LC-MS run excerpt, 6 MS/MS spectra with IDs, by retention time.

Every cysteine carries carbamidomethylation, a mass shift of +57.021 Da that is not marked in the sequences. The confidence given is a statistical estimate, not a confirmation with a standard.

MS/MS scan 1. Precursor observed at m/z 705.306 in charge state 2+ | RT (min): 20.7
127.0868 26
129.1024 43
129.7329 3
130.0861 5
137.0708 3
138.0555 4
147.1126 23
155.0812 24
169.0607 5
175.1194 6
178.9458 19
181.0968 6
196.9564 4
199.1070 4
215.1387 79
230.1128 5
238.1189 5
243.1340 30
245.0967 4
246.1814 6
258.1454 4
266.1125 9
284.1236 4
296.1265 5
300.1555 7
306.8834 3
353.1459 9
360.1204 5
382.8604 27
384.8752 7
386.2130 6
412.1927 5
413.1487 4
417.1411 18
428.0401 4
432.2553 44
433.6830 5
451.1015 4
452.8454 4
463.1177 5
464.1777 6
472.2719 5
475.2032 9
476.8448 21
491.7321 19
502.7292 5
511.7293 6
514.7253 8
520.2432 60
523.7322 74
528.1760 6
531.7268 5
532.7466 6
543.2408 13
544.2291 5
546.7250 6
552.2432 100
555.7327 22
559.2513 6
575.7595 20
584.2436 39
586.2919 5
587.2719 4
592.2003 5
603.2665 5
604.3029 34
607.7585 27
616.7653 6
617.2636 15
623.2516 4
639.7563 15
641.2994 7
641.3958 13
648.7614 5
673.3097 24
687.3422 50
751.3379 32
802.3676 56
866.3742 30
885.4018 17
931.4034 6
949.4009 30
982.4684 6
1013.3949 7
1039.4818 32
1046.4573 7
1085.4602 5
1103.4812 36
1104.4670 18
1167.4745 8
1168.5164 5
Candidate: IEGPM[Oxidation]DM[Oxidation]GDREK, firm
Molecular formula: C55H92N16O23S2
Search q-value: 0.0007
Peak assignments:
* 129.1024 = y1-H2O
* 130.0861 = y1-NH3
* 147.1126 = y1
* 215.1387 = a2
* 243.1340 = b2
* 258.1454 = y2-H2O
* 266.1125 = internal EGP-H2O
* 284.1236 = internal EGP
* 300.1555 = b3
* 360.1204 = internal PM[Oxidation]D
* 417.1411 = internal GPM[Oxidation]D
* 432.2553 = y3
* 433.6830 = y7^2
* 523.7322 = y9-CH4SO^2
* 546.7250 = y9-H2O^2
* 552.2432 = y10-CH4SO^2
* 555.7327 = y9^2
* 584.2436 = y10^2
* 586.2919 = y5-H2O
* 587.2719 = y5-NH3
* 604.3029 = y5
* 616.7653 = y11-CH4SO^2
* 623.2516 = b11-H2O^2
* 639.7563 = y11-H2O^2
* 648.7614 = y11^2
* 673.3097 = precursor-CH4SO^2
* 687.3422 = y6-CH4SO
* 751.3379 = y6
* 802.3676 = y7-CH4SO
* 866.3742 = y7
* 949.4009 = y8-CH4SO
* 1013.3949 = y8
* 1046.4573 = y9-CH4SO
* 1103.4812 = y10-CH4SO
* 1167.4745 = y10

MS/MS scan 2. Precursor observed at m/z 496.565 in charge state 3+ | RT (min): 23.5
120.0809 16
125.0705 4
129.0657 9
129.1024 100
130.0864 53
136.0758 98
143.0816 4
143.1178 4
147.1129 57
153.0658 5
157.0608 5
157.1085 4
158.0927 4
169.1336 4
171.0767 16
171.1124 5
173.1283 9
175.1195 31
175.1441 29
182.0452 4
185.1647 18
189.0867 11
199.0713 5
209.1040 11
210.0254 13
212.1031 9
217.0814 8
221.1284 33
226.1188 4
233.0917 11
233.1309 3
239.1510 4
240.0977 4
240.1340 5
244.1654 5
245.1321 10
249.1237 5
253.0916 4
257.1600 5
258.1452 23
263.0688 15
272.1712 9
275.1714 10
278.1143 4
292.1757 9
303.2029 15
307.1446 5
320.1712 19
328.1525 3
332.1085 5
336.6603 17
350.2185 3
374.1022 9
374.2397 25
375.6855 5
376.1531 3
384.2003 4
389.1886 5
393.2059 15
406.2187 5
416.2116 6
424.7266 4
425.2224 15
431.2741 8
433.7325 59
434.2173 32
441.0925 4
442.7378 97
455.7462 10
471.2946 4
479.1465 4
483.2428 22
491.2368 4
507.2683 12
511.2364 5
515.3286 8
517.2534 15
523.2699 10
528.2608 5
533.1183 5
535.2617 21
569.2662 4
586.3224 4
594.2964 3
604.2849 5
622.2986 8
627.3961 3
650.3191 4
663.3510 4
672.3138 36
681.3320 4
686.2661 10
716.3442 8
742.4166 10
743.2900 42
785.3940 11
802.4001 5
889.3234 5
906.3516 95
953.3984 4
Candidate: RYNTSSEDM[Oxidation]IQK, firm
Molecular formula: C60H98N18O24S
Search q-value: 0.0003
Peak assignments:
* 129.1024 = y1-H2O
* 130.0864 = y1-NH3
* 136.0758 = Imm-Y
* 147.1129 = y1
* 257.1600 = y2-H2O
* 258.1452 = y2-NH3
* 275.1714 = y2
* 292.1757 = a2
* 320.1712 = b2
* 332.1085 = internal SED
* 376.1531 = internal DM[Oxidation]I
* 389.1886 = internal M[Oxidation]IQ
* 406.2187 = a3
* 434.2173 = b3
* 471.2946 = y4-CH4SO
* 479.1465 = internal SEDM[Oxidation]
* 507.2683 = a4
* 517.2534 = b4-H2O
* 535.2617 = b4
* 586.3224 = y5-CH4SO
* 594.2964 = a5
* 604.2849 = b5-H2O
* 622.2986 = b5
* 650.3191 = y5
* 802.4001 = y7-CH4SO
* 953.3984 = b8

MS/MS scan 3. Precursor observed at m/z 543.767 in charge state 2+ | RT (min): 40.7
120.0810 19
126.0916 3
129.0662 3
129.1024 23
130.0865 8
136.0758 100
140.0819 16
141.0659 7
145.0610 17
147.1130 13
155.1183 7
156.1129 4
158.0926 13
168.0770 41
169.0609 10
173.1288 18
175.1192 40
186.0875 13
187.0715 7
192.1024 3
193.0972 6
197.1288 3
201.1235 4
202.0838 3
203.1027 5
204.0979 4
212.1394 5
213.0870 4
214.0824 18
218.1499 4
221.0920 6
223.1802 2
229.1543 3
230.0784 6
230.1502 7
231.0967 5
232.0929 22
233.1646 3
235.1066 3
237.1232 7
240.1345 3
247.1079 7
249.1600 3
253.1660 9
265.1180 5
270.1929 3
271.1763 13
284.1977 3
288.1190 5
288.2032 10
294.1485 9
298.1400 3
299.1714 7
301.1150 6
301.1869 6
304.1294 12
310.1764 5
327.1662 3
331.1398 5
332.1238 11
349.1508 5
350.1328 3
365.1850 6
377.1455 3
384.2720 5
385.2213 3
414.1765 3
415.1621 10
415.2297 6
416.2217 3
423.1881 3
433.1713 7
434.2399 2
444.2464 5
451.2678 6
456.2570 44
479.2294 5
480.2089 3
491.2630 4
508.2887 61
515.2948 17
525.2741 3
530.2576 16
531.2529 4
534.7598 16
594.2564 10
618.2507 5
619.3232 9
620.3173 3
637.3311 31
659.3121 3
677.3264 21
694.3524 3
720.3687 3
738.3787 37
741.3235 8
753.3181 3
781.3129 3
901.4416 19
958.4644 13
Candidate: QGYTEGYLR, firm
Molecular formula: C48H71N13O16
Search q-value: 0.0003
Peak assignments:
* 136.0758 = Imm-Y
* 158.0926 = a2
* 168.0770 = b2-H2O
* 169.0609 = b2-NH3
* 175.1192 = y1
* 186.0875 = b2
* 187.0715 = internal EG
* 193.0972 = internal GY-CO
* 203.1027 = internal TE-CO
* 213.0870 = internal TE-H2O
* 221.0920 = internal GY
* 231.0967 = internal TE
* 237.1232 = internal YT-CO
* 247.1079 = internal YT-H2O
* 265.1180 = internal YT
* 270.1929 = y2-H2O
* 271.1763 = y2-NH3
* 288.1190 = internal TEG
* 288.2032 = y2
* 331.1398 = b3-H2O
* 332.1238 = b3-NH3
* 349.1508 = b3
* 350.1328 = internal EGY
* 433.1713 = b4-NH3
* 434.2399 = y3-NH3
* 451.2678 = y3
* 491.2630 = y4-NH3
* 508.2887 = y4
* 534.7598 = precursor-H2O^2
* 618.2507 = b6-H2O
* 619.3232 = y5-H2O
* 637.3311 = y5
* 720.3687 = y6-H2O
* 738.3787 = y6
* 781.3129 = b7-H2O
* 901.4416 = y7
* 958.4644 = y8

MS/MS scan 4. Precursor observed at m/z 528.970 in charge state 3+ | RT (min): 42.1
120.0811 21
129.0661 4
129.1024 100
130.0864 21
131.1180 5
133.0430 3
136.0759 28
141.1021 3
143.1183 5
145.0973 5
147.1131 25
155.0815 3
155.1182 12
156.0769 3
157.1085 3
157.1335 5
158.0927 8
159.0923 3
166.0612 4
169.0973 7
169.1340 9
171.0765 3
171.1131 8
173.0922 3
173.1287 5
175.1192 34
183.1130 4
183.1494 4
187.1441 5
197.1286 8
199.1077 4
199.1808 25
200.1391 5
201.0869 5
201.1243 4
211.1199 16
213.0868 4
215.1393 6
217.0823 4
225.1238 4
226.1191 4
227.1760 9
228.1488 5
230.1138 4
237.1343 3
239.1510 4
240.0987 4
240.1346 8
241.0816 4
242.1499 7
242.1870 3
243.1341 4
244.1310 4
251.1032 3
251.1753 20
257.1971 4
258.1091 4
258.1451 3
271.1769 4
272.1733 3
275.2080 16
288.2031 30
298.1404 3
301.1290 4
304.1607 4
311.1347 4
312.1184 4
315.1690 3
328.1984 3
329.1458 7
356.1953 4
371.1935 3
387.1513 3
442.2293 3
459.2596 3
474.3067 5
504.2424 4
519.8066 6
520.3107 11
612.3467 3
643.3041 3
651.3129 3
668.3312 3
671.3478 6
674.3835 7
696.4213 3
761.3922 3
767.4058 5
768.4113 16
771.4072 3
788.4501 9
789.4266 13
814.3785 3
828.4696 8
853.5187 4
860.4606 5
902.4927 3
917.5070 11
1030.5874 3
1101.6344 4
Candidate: ILQEAIKDAEAQKK, firm
Molecular formula: C69H121N19O23
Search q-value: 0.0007
Peak assignments:
* 129.1024 = y1-H2O
* 130.0864 = y1-NH3
* 147.1131 = y1
* 199.1808 = a2
* 227.1760 = b2
* 257.1971 = y2-H2O
* 275.2080 = y2
* 459.2596 = y8^2
* 474.3067 = y4
* 674.3835 = y6
* 771.4072 = y7-H2O
* 917.5070 = y8
* 1030.5874 = y9
* 1101.6344 = y10

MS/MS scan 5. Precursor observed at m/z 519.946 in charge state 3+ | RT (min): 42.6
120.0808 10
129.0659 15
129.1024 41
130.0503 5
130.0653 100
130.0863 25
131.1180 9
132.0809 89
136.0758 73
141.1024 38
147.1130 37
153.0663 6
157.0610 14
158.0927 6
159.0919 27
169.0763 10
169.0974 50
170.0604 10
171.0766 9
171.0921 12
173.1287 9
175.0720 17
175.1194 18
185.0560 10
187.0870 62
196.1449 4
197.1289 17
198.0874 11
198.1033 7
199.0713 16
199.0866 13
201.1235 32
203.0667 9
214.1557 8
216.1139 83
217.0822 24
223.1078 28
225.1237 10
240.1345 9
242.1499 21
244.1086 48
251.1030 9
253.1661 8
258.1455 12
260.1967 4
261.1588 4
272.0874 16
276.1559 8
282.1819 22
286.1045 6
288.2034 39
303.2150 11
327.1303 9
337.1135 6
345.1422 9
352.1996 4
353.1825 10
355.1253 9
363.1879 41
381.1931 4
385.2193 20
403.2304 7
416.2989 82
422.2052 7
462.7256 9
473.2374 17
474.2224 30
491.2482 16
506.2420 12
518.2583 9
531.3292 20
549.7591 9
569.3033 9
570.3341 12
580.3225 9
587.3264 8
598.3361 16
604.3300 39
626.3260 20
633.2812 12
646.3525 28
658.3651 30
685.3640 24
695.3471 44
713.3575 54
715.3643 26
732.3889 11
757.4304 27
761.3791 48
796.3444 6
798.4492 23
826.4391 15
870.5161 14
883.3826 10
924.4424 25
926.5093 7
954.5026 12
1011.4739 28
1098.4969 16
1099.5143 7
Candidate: DIRPSGSLQIQSEK, firm
Molecular formula: C65H112N20O24
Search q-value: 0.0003
Peak assignments:
* 129.1024 = y1-H2O
* 130.0863 = y1-NH3
* 147.1130 = y1
* 201.1235 = a2
* 258.1455 = y2-H2O
* 276.1559 = y2
* 327.1303 = internal QSE-H2O
* 345.1422 = internal QSE
* 363.1879 = y3
* 385.2193 = b3
* 473.2374 = y4-H2O
* 474.2224 = y4-NH3
* 491.2482 = y4
* 569.3033 = b5
* 604.3300 = y5
* 626.3260 = b6
* 685.3640 = a7
* 695.3471 = b7-H2O
* 713.3575 = b7
* 715.3643 = y6-NH3
* 732.3889 = y6
* 798.4492 = a8
* 826.4391 = b8
* 926.5093 = a9
* 954.5026 = b9

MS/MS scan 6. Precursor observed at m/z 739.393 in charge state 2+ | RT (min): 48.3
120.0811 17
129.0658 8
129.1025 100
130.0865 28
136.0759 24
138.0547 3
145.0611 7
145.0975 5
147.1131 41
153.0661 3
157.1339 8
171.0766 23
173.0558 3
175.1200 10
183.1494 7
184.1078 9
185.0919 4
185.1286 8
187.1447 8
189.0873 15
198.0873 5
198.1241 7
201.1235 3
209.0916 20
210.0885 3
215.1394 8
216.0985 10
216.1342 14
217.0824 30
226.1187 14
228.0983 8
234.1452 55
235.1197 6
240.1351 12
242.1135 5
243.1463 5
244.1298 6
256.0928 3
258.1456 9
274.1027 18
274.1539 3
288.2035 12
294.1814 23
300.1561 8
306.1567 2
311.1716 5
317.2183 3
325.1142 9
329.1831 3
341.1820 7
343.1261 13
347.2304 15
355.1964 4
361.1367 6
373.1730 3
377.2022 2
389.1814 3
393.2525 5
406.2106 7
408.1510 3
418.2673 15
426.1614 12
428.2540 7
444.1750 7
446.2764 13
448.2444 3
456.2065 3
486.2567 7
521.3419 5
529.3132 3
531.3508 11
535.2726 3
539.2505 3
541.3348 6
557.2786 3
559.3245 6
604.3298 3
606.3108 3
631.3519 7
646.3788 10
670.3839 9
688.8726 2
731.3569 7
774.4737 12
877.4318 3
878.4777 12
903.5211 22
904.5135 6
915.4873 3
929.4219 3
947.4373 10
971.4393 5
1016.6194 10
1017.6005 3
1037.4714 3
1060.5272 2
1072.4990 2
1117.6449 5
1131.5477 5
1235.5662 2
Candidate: TDGSTIEKDIALSK, firm
Molecular formula: C62H108N16O25
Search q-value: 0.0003
Peak assignments:
* 129.1025 = y1-H2O
* 130.0865 = y1-NH3
* 147.1131 = y1
* 189.0873 = a2
* 216.1342 = y2-H2O
* 217.0824 = b2
* 234.1452 = y2
* 256.0928 = b3-H2O
* 274.1027 = b3
* 300.1561 = internal DIA
* 343.1261 = b4-H2O
* 347.2304 = y3
* 361.1367 = b4
* 373.1730 = internal EKD
* 418.2673 = y4
* 428.2540 = internal KDIA
* 444.1750 = b5-H2O
* 486.2567 = internal IEKD
* 531.3508 = y5
* 557.2786 = b11-H2O^2
* 559.3245 = y10^2
* 631.3519 = y12^2
* 646.3788 = y6
* 688.8726 = y13^2
* 774.4737 = y7
* 903.5211 = y8
* 929.4219 = b9-H2O
* 947.4373 = b9
* 1060.5272 = b10
* 1117.6449 = y10
* 1131.5477 = b11

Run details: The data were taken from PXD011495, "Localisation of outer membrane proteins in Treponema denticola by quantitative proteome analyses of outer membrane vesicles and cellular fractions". Derived from Treponema denticola ATCC 35405. Label-free proteomics of Treponema denticola outer membrane vesicles and cellular fractions to localise outer membrane proteins and lipoproteins. Whole cell samples are compared with other fractions across replicates. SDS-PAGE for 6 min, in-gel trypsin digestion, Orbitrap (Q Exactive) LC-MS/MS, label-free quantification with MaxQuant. Sample conditions: strain: ATCC 35405. Digestion protease: trypsin. Acquisition: HCD on Q Exactive.